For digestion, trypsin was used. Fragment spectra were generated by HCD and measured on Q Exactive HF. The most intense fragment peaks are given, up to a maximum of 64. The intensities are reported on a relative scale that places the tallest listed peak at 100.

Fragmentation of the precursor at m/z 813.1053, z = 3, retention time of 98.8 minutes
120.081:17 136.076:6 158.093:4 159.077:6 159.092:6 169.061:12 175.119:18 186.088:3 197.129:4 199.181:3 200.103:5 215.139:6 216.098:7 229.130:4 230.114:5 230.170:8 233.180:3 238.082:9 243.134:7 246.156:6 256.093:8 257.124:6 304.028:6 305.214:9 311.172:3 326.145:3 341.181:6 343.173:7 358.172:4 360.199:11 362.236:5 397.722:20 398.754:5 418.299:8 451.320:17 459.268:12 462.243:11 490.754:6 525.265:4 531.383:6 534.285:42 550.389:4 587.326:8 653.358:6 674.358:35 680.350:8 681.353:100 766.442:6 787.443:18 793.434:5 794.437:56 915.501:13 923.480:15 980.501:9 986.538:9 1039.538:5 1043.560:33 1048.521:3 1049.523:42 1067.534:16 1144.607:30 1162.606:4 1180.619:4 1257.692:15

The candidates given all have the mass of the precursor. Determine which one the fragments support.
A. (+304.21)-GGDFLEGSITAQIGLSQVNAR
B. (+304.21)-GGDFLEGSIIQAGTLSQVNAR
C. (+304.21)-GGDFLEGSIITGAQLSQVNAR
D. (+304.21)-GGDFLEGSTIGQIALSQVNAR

Option: C; peptide: (+304.21)-GGDFLEGSIITGAQLSQVNAR.

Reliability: 99%
Annotation: {"681.35": "b4", "794.44": "b5", "1049.52": "b8-H2O", "534.29": "b3", "674.36": "y6", "1043.56": "y10", "1144.61": "y11", "787.44": "y7", "175.12": "y1", "120.08": "immonium F", "1067.53": "b8", "1257.69": "y12", "923.48": "b6", "915.50": "y8", "459.27": "y4", "360.20": "y3", "986.54": "y9", "305.21": "tag ion", "980.50": "b7", "587.33": "y5", "343.17": "y3-NH3", "243.13": "LE internal", "216.10": "SQ internal", "653.36": "a4", "215.14": "IT internal", "766.44": "a5", "246.16": "y2", "159.08": "TG internal", "257.12": "GAQ internal", "1039.54": "a8", "230.11": "TGA internal", "200.10": "AQ internal", "362.24": "b1", "158.09": "y1-NH3", "197.13": "IT-H2O internal", "1162.61": "b9-H2O", "229.13": "y2-NH3", "358.17": "TGAQ internal", "1180.62": "b9", "186.09": "NA internal"}